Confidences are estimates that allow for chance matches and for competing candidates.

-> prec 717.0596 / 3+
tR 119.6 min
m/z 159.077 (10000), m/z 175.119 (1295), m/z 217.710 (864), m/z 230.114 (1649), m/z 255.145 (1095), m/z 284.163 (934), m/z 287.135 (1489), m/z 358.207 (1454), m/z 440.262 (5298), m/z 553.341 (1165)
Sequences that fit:
  TGAGVEDLLDRLVQEIPAPR (strong)
Formula: C93H157N27O31; Calculated monoisotopic mass: 2148.1539 Da; Mass error: +1.4 ppm; Matched intensity: 87%; Neutral mass: 2148.157 Da
Assigned peaks: b2 (159.077), y1 (175.119), b3 (230.114), y2-NH3 (255.145), b4 (287.135), y4 (440.262), y5 (553.341)

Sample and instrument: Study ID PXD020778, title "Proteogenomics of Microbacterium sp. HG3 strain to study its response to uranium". Sample origin: Microbacterium sp. Sample details: strain: HG3. For digestion, trypsin was used. Recorded on Q Exactive HF.